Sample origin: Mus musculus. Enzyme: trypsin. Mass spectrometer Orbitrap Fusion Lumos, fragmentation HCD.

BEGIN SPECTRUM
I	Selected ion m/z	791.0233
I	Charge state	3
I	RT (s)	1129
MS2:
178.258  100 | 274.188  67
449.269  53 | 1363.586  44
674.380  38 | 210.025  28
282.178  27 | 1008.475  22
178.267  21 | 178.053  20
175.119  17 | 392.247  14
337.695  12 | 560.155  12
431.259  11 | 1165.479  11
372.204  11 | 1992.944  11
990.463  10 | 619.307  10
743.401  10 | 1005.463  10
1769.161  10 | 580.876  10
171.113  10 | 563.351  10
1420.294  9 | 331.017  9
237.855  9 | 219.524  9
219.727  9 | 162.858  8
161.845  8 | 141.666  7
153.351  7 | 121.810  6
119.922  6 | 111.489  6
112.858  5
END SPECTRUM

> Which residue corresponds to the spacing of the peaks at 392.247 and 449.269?
Spacing 57.022 -> glycine (G), residue mass 57.021.

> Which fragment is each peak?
{"175.119": "y1+", "274.188": "y2+", "619.307": "y5+", "1165.479": "y9+", "1363.586": "y11+", "392.247": "b1+", "449.269": "b2+", "674.380": "b4+", "1008.475": "b7+", "431.259": "b2-H2O+", "990.463": "b7-H2O+"}

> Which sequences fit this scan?
[TMTpro]-SGPQC[Carbamidomethyl]SSPTC[Carbamidomethyl]QEETEDVR
Estimated confidence: 99%
Runners-up: none

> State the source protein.
Palmdelphin (Palmd, Q9JHU2), residues 379 to 396.